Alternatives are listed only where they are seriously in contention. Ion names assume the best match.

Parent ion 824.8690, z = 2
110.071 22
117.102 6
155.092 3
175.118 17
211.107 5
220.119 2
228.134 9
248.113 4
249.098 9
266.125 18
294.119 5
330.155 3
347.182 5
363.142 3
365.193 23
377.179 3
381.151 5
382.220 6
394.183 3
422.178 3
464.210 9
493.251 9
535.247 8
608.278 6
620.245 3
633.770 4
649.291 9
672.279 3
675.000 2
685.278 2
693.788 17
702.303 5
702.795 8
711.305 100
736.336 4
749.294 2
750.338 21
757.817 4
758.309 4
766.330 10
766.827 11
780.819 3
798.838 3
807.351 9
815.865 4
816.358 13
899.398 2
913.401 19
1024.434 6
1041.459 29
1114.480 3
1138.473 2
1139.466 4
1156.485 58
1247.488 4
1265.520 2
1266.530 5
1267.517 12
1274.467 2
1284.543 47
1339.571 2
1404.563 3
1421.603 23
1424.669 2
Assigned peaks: 711.305 y_12 2+ | 1156.485 y_10 | 1284.543 y_11 | 1041.459 y_9 | 365.193 b_3 | 1421.603 y_12 | 110.071 immonium H | 750.338 y_7 | 913.401 y_8 | 266.125 int QH | 175.118 y_1 | 816.358 parent-NH3 2+ | 1267.517 y_11-NH3 | 766.827 y_13-NH3 2+ | 766.330 y_13-H2O 2+ | 228.134 b_2 | 464.210 y_4 | 493.251 b_4 | 649.291 y_6 | 702.795 y_12-NH3 2+ | 535.247 y_5 | 608.278 b_5 | 1024.434 y_9-NH3 | 381.151 int HQD | 211.107 b_2-NH3 | 702.303 y_12-H2O 2+ | 1266.530 y_11-H2O | 347.182 b_3-H2O | 1139.466 y_10-NH3 | 815.865 parent-H2O 2+ | 736.336 b_6 | 633.770 y_11-H2O 2+ | 377.179 y_3 | 394.183 int QHQ | 899.398 b_7 | 1138.473 y_10-H2O
Candidates: {"VQHQDQYTNASSDR": "confident, 99%"}
Mods: none; Calculated mass: 1647.7237 Da; Precursor error: -0.2 ppm; Backbone bonds with an ion: 11 of 13; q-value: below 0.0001; Source protein: SusC/RagA family protein (CUB97_06180, A0A2M8M9J5); Residues: 986-999; Organism: Prevotella intermedia; Residues the ladder does not order: V1-Q2, S12-D13

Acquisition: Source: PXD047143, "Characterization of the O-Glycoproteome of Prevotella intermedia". Derived from Prevotella intermedia ATCC 25611 = DSM 20706. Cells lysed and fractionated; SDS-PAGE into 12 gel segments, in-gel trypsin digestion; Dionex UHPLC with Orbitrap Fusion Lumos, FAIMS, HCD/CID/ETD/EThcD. Experimental condition: strain: ATCC 25611. The peptides come from proteins digested with trypsin. Note that the instrument was Orbitrap Fusion Lumos.